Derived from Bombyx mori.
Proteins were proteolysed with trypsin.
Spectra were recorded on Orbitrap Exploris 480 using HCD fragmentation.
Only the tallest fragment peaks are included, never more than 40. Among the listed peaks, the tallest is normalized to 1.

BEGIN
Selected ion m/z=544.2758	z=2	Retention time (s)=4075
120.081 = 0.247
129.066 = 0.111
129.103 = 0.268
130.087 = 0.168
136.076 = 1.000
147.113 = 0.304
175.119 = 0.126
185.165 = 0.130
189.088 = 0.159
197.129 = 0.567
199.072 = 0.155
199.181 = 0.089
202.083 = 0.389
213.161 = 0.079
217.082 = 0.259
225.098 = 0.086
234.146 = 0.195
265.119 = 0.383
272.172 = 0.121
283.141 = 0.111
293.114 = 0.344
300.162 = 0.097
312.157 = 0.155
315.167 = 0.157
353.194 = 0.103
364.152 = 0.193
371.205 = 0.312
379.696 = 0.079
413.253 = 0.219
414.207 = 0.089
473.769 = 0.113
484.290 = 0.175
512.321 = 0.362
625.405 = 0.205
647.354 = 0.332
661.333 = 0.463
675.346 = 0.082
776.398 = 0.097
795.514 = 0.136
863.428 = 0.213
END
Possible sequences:
1. [Gln->pyro-Glu]-QISEYLHSK (secure, 99%)
Elemental formula: C49H74N12O16
Precursor error: +2.3 ppm
Explained intensity: 60%
Interpreted peaks:
y1-18 129.103
y1-17 130.087
Imm-Y 136.076
y1 147.113
SE-28 internal 189.088
a2 197.129
SE-18 internal 199.072
SE internal 217.082
HS internal 225.098
y2 234.146
EY-28 internal 265.119
EY internal 293.114
b3 312.157
y3-18 353.194
y3 371.205
y6-18(2+) 379.696
y4 484.290
y5 647.354
y6 776.398
y7 863.428